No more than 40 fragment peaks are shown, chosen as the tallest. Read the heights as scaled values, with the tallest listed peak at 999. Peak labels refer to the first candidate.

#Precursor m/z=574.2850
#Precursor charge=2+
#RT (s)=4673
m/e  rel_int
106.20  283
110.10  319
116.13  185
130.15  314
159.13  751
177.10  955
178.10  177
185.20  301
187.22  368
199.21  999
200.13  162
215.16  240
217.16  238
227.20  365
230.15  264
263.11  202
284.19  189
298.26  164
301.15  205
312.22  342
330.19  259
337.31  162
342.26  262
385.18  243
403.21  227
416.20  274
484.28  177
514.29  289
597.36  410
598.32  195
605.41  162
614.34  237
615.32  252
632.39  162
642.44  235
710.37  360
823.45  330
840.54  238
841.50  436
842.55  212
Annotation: y1 106.20, y2 177.10, b2 227.20, b3 342.26, b5 642.44, b7-18 840.54, a2 199.21, immonium W 159.13
ID: LLDNWDTLAS [0.99]
Modified residues: none | Molecular formula: C51H78N12O18 | Matched intensity: 34% | Backbone bonds with an ion: 5 of 9 | Measured neutral mass: 1146.555 Da | Stretches of unproven order: N4-W5, D6-L8

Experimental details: Protease: trypsin. Peptides were fragmented with HCD. Fragments were measured at unit resolution, so match them within 0.5 m/z.